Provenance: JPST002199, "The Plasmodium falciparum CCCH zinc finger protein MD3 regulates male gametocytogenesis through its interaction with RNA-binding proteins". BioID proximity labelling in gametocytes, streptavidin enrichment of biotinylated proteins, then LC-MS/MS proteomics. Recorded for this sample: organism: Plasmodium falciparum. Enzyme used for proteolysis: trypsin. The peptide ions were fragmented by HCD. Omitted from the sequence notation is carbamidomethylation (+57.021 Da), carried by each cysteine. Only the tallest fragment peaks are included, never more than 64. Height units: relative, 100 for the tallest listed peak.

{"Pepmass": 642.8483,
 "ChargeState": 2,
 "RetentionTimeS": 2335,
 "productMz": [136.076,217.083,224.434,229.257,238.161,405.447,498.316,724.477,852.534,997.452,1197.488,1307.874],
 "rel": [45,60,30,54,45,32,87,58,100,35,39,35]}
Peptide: SEDTHIVKSLR
Confidence: 0.45
Runners-up: -
Annotated peaks: 852.534 y7; 217.083 b2